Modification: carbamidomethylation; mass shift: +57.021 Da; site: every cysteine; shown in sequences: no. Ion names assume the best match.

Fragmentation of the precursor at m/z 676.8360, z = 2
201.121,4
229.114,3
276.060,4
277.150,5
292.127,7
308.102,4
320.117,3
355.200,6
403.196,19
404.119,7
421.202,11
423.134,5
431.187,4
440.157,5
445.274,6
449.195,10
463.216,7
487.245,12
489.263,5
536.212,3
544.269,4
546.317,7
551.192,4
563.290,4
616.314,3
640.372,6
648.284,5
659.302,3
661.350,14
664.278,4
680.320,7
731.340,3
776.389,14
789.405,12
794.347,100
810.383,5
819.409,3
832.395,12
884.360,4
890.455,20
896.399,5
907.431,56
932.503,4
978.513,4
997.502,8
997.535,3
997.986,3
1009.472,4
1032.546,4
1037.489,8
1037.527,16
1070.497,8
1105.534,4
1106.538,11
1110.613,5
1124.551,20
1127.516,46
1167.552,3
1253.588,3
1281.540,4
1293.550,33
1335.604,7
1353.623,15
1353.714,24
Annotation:
y4 445.274
y5 +T 546.317
y6 +D 661.350
y7 +Q 789.405
y8 +T 890.455
y9 +F 1037.527
y10 +S 1124.551
b2 +DI 229.114
b4 +SF 463.216
y10-H2O 1106.538
a2 201.121
Peptide: DISFTQDTGLQK, 0.99
Formula: C58H93N15O22 | Monoisotopic mass: 1351.6620 Da | Precursor error: -3.3 ppm | Share of listed intensity explained: 18% | Protein's organism: Mus musculus | Stretches of unproven order: D1-I2, G9-K12

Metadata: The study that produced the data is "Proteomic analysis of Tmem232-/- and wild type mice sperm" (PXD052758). The sample under study is from Mus musculus. Conditions of this sample: material: sperm from caudal epididymis; time: 8 weeks old; multiplexed genotypes: Tmem232 knockout and wild type. Proteolysis: trypsin. Recorded on timsTOF Pro. The software merged each recognised isotope cluster into one peak at charge 1.